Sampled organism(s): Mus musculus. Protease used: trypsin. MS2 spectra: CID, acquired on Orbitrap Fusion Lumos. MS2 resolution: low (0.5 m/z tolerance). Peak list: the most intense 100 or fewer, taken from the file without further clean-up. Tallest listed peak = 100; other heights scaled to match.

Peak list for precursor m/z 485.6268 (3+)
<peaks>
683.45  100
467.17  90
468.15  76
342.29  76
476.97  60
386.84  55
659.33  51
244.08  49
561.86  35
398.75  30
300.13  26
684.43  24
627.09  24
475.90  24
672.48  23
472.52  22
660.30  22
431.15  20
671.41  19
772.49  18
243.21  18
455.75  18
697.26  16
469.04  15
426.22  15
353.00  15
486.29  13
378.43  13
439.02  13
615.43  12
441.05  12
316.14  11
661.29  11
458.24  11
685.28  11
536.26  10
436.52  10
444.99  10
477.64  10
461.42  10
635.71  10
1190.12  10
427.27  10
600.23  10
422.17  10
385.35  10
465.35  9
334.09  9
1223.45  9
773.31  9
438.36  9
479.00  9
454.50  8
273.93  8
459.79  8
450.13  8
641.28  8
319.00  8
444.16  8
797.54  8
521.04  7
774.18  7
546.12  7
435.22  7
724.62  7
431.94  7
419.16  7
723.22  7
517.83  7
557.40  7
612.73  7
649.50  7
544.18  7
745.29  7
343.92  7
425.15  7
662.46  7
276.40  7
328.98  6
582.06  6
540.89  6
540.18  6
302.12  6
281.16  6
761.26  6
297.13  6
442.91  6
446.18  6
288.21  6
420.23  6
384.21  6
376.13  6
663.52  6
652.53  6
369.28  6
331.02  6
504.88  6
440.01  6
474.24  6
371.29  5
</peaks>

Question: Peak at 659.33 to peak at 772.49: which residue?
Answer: The residue matching the gap of 113.16 is leucine or isoleucine (L/I), residue mass 113.08.

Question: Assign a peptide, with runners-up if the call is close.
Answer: DSMLVLLPVLLNK
Certainty: 99%

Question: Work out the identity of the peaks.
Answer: 683.45 [y6], 342.29 [y6(2+)], 386.84 [b7(2+)], 659.33 [b6], 244.08 [y4(2+) or y2-NH3], 561.86 [y10(2+)], 398.75 [y7(2+)], 684.43 [y6+i], 627.09 [y11(2+)], 475.90 [b9-H2O(2+)], 660.30 [b6+i], 772.49 [b7], 243.21 [y2-H2O], 455.75 [y8(2+)], 426.22 [b8-H2O(2+)], 316.14 [b3-H2O], 334.09 [b3], 773.31 [b7+i], 546.12 [b5], 435.22 [b8(2+)], 504.88 [y9(2+)]

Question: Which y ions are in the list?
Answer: y6, y7, y8, y9, y10 and y11.

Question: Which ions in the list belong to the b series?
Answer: b3, b5, b6, b7 and b8.